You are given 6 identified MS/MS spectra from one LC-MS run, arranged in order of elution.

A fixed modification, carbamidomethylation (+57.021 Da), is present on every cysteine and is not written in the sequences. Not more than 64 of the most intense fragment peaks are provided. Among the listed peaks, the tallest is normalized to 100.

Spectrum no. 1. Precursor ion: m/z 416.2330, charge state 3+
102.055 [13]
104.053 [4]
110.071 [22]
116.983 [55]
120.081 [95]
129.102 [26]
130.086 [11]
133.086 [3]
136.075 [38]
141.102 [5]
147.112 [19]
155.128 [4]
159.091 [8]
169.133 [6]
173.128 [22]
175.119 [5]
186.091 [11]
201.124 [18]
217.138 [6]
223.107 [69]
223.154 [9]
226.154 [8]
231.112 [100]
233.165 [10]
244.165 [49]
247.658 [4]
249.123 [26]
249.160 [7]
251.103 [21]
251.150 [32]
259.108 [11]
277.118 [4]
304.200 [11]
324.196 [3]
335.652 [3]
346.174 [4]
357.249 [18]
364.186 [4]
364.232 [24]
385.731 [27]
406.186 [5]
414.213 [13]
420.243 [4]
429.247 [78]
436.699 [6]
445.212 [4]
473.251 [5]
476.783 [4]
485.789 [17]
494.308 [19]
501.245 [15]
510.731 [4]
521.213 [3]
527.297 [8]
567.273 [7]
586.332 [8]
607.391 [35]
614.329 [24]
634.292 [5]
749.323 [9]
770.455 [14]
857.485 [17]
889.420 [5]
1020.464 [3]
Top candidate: EFLSYLHLPK, confident, 99%
Explained intensity: 72%
Ions assigned: 120.081 [imm(F)] | 429.247 [y7^2] | 223.107 [int. SY-28] | 244.165 [y2] | 136.075 [imm(Y)] | 607.391 [y5] | 251.150 [int. LH] | 385.731 [y6^2] | 249.123 [a2] | 129.102 [y1-18] | 364.232 [int. LHL] | 110.071 [imm(H)] | 173.128 [int. LS-28] | 251.103 [int. SY] | 147.112 [y1] | 494.308 [y4] | 357.249 [y3] | 201.124 [int. LS] | 857.485 [y7] | 485.789 [y8^2] | 501.245 [int. SYLH] | 770.455 [y6] | 102.055 [a1] | 414.213 [int. YLH] | 130.086 [y1-17] | 304.200 [y5^2] | 259.108 [b2-18] | 223.154 [int. LH-28] | 527.297 [int. YLHL] | 226.154 [y2-18] | 247.658 [y4^2] | 346.174 [int. LSY-18] | 420.243 [y7-18^2] | 277.118 [b2] | 364.186 [int. LSY] | 476.783 [y8-18^2] | 324.196 [y8^3]

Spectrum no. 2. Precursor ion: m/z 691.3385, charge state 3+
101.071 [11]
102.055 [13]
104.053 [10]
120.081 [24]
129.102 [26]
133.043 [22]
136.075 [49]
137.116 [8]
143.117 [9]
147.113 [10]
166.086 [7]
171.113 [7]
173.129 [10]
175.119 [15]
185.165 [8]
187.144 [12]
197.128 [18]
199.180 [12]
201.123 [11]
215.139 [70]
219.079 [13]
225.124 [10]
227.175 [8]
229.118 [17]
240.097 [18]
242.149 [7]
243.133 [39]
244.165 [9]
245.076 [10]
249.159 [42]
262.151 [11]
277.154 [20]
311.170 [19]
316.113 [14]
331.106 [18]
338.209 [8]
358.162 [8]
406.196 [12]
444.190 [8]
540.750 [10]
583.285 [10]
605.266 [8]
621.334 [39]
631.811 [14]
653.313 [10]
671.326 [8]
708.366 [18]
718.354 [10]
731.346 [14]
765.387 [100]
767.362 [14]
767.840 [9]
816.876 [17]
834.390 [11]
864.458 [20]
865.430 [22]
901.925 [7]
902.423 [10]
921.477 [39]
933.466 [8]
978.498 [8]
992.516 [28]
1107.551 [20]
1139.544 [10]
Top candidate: EILDEAYVM[Oxidation]AGVGSPYVSR, confident, 99%
Explained intensity: 56%
Ions assigned: 765.387 [y7] | 215.139 [a2] | 136.075 [imm(Y)] | 243.133 [b2] | 621.334 [y5] | 921.477 [y9] | 992.516 [y10] | 864.458 [y8] | 311.170 [y5^2] | 708.366 [y6] | 229.118 [int. LD] | 175.119 [y1] | 316.113 [int. DEA] | 219.079 [int. M[Oxidation]A] | 102.055 [a1] | 199.180 [int. IL-28] | 262.151 [y2] | 201.123 [int. LD-28] | 834.390 [b7] | 653.313 [b6-18] | 1139.544 [y11] | 245.076 [int. DE] | 104.053 [imm(M)] | 225.124 [b2-18] | 227.175 [int. IL] | 671.326 [b6] | 358.162 [int. LDE] | 338.209 [b3-18]

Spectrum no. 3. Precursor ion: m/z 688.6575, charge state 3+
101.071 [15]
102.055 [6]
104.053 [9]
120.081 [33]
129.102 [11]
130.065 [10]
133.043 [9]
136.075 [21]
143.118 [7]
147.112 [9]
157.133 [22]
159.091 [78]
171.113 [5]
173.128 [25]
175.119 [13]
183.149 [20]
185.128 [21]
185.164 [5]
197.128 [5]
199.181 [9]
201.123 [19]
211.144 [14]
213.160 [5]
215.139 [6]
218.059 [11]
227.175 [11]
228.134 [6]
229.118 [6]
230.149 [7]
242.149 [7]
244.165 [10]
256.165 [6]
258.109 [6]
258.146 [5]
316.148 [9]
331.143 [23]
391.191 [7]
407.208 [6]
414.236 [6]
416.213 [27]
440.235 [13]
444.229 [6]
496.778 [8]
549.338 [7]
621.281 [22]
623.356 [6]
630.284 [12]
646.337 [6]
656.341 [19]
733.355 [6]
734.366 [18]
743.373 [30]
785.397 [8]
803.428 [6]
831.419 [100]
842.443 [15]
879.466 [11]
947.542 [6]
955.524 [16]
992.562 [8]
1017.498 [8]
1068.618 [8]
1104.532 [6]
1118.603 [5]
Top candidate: CGIIGEIGCSWPLTESER, confident, 99%
Explained intensity: 52%
Ions assigned: 831.419 [y7] | 159.091 [imm(W)] | 743.373 [b7] | 416.213 [y7^2] | 331.143 [b3] | 621.281 [y5] | 183.149 [int. PL-28] | 734.366 [y6] | 211.144 [int. PL] | 175.119 [y1] | 630.284 [b6] | 218.059 [b2] | 227.175 [int. II] | 133.043 [a1] | 199.181 [int. II-28] | 1017.498 [y8] | 143.118 [int. GI-28] | 391.191 [y3] | 444.229 [b4] | 102.055 [imm(E)] | 215.139 [int. LT] | 407.208 [y7-18^2] | 1104.532 [y9] | 171.113 [int. GI] | 197.128 [int. LT-18]

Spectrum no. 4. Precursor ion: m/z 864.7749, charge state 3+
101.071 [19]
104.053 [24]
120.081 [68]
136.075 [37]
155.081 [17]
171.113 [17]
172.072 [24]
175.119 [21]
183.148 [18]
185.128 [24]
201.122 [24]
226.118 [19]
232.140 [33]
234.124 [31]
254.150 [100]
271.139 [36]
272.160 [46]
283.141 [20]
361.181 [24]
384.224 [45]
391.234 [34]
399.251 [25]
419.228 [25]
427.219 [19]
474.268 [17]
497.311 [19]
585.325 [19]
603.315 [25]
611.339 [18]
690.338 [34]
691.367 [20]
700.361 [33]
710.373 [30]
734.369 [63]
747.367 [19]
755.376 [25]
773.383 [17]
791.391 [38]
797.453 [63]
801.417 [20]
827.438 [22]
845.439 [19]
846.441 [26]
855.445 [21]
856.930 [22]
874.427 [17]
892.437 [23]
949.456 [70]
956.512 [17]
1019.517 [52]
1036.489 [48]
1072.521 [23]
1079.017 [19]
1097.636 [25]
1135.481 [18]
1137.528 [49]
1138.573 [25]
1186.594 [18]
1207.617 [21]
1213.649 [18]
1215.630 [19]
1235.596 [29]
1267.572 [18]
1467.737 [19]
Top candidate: ATVFPETVPSLALETSGTTSELEGR, confident, 99%
Explained intensity: 47%
Ions assigned: 254.150 [b3-18] | 949.456 [y9] | 120.081 [imm(F)] | 1137.528 [y11] | 1036.489 [y10] | 272.160 [b3] | 791.391 [y7] | 690.338 [y6] | 391.234 [a4] | 232.140 [y2] | 603.315 [y5] | 419.228 [b4] | 201.122 [int. TV] | 361.181 [y3] | 185.128 [int. LA] | 892.437 [y8] | 827.438 [b8-18] | 175.119 [y1] | 427.219 [int. PETV] | 1079.017 [y21-17^2] | 845.439 [b8] | 611.339 [int. PSLALE] | 1213.649 [b12] | 874.427 [y17^2] | 773.383 [y7-18] | 474.268 [y4] | 155.081 [b2-18]

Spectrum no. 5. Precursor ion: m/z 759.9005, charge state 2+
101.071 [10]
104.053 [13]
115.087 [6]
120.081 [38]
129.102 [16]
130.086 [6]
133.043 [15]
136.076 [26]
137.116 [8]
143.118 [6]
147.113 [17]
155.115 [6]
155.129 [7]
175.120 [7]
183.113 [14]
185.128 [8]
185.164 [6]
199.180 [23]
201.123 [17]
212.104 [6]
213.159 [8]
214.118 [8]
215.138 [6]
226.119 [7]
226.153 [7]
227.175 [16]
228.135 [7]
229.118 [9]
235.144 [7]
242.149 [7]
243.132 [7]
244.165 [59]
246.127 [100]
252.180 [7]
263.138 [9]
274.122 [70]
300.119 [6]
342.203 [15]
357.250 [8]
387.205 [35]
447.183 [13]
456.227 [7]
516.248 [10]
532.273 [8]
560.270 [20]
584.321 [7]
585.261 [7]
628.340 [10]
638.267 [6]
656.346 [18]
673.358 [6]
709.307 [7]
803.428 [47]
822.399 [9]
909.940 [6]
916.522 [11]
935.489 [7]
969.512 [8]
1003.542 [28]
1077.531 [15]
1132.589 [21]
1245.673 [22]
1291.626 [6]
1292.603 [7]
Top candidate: CLLESLPSDFIPK, confident, 99%
Explained intensity: 66%
Ions assigned: 246.127 [a2] | 274.122 [b2] | 244.165 [y2] | 803.428 [y7] | 120.081 [imm(F)] | 387.205 [b3] | 1003.542 [y9] | 199.180 [int. LL-28] | 1245.673 [y11] | 1132.589 [y10] | 560.270 [int. PSDFI] | 147.113 [y1] | 201.123 [int. SL] | 227.175 [int. LL] | 129.102 [y1-18] | 133.043 [a1] | 183.113 [int. SL-18] | 447.183 [int. PSDF] | 916.522 [y8] | 516.248 [b4] | 357.250 [y3] | 243.132 [int. LE] | 226.153 [y2-18] | 130.086 [y1-17] | 215.138 [int. LE-28] | 300.119 [int. PSD]

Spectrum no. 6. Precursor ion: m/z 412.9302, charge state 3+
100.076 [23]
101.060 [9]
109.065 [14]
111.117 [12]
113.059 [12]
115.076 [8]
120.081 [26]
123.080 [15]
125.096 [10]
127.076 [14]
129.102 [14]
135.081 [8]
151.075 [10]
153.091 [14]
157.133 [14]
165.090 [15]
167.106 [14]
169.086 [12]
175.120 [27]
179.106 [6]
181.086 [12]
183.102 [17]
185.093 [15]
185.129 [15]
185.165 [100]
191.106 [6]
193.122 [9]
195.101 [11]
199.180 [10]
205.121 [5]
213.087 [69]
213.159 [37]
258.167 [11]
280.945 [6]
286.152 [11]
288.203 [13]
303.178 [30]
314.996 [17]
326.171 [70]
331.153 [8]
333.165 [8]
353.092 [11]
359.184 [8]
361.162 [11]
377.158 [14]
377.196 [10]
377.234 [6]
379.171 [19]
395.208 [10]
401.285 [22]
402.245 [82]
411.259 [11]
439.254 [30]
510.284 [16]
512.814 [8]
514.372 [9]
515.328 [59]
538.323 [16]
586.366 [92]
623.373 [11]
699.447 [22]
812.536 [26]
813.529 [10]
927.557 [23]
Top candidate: LVPDLLAIVQR, confident, 99%
Explained intensity: 60%
Ions assigned: 185.165 [a2] | 586.366 [y5] | 402.245 [y3] | 326.171 [int. PDL] | 213.087 [int. PD] | 515.328 [y4] | 213.159 [b2] | 439.254 [int. PDLL] | 303.178 [y2] | 175.120 [y1] | 812.536 [y7] | 927.557 [y8] | 699.447 [y6] | 538.323 [b5] | 185.093 [int. PD-28] | 185.129 [int. LA] | 157.133 [int. LA-28] | 286.152 [y2-17] | 623.373 [int. PDLLAI] | 258.167 [y4^2] | 512.814 [y9^2]

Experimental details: Taxonomy: Homo sapiens. Protein digestion was performed with trypsin. Peptide fragmentation: HCD.